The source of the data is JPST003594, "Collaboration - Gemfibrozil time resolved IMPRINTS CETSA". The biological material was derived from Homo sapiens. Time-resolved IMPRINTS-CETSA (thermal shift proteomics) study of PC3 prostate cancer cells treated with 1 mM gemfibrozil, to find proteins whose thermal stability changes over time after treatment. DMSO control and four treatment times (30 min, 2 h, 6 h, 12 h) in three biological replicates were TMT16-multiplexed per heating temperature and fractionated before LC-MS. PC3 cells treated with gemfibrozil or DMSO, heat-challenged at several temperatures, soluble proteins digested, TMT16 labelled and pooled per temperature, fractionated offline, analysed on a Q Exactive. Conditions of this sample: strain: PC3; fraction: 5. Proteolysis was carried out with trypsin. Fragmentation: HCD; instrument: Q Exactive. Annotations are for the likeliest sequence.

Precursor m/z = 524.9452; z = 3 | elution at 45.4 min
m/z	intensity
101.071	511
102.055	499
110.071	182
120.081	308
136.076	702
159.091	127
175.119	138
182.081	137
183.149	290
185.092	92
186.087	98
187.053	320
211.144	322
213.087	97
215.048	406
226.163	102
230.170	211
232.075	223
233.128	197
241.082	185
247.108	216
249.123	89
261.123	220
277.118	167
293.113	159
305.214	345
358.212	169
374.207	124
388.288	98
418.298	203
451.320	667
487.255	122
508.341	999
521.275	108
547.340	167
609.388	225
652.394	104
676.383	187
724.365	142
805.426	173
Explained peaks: y1 451.320; y1^2+ 226.163; y2 508.341; y3 609.388; b2 261.123; b3 374.207; b4 521.275; a2 233.128; internal PLF 358.212; internal PLFE 487.255; immonium Q 101.071; immonium E 102.055; immonium F 120.081; immonium Y 136.076; intact tag 305.214
Likeliest peptide: YPLFEGQETGK[+304.2071]
Confidence: 99%
Modifications: a TMTpro tag on K11
Calculated mass: 1571.8156 Da
Cleavages seen: 6 of 10
Protein match: Glycine--tRNA ligase (GARS1, P41250)
Taxon: Homo sapiens
Order not fixed by the main ion series: Y1-P2, E5-E8